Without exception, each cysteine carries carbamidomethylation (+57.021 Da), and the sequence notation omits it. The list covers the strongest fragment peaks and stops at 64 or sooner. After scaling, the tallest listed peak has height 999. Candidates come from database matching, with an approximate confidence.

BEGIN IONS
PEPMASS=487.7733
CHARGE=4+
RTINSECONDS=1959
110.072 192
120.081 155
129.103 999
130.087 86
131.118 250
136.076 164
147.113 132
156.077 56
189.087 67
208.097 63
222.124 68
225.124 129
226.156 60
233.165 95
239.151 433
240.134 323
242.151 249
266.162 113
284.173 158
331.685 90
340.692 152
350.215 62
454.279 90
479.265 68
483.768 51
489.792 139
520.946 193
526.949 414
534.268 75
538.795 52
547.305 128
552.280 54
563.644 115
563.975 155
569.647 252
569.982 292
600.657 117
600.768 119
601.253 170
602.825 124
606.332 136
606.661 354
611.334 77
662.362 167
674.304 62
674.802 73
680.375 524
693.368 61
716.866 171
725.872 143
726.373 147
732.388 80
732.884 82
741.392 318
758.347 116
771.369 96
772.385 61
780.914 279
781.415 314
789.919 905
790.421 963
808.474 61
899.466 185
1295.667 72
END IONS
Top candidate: LQKPPYQDGLKPEGIHK
P(correct): 99%
Molecular formula: C89H142N24O25
Calculated mass: 1947.0578 Da
Precursor error: +3.2 ppm
Bond coverage: 11 of 16
Measured neutral mass: 1947.064 Da
Identified fragments:
110.07 imm(H)
129.10 y1-H2O
130.09 y1-NH3
136.08 imm(Y)
147.11 y1
225.12 b2-NH3
226.16 int. KP
242.15 b2
266.16 y2-H2O
284.17 y2
331.69 y6-H2O++
340.69 y6++
454.28 y4
489.79 y9++
526.95 y14+++
534.27 int. PEGIH
538.80 y10-NH3++
547.31 y10++
569.65 y15+++
569.98 y15+++ isotope
602.83 y11-NH3++
611.33 y11++
662.36 y6-H2O
680.38 y6
732.39 y13-H2O++
732.88 y13-NH3++
741.39 y13++
780.91 y14-H2O++
781.42 y14-H2O++ isotope
789.92 y14++
790.42 y14++ isotope
808.47 y7

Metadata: The biological material was derived from Homo sapiens. The method of fragmentation was HCD.